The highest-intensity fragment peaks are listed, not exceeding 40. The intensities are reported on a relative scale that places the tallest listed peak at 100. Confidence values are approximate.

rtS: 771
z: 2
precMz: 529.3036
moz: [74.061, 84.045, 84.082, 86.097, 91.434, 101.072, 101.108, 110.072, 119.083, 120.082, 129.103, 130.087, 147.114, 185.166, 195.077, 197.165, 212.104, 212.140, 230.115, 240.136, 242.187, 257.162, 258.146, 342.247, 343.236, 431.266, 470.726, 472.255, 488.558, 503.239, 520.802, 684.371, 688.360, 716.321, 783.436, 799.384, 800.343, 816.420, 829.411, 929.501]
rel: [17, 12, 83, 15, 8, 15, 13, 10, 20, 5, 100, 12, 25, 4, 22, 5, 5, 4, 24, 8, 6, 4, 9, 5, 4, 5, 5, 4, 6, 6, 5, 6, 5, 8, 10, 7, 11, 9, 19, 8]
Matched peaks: 84.045 (immonium E-H2O) | 84.082 (immonium K-NH3) | 86.097 (immonium L/I) | 101.072 (immonium Q) | 101.108 (a1) | 129.103 (y1-H2O) | 130.087 (y1-NH3) | 147.114 (y1) | 242.187 (b2) | 257.162 (y2-H2O) | 258.146 (y2-NH3) | 342.247 (a3) | 431.266 (y4) | 684.371 (b6) | 688.360 (y6) | 783.436 (b7) | 799.384 (y7-NH3) | 816.420 (y7) | 929.501 (y8)
Sequence: KLQQEGVQK (confidence 99%)
Modified residues: none
Elemental formula: C45H80N14O15
Mass error: -0.1 ppm
Matched intensity: 63%
Backbone bonds with an ion: 7 of 8
Protein: Kinectin (Ktn1, Q61595)
Taxon: Mus musculus
Measured neutral mass: 1056.593 Da
Cleavage: one end was not made by the enzyme
Residues whose order the peaks leave open: Q4-E5

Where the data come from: This sample is of Mus musculus origin. Sample conditions: strain: B16F10; material: cells; genotype: stable expression of TurboID-MFN2; extract: streptavidin pull-down of biotinylated proteins. The proteins had been digested by trypsin. Fragmentation by HCD; spectra measured on Q Exactive.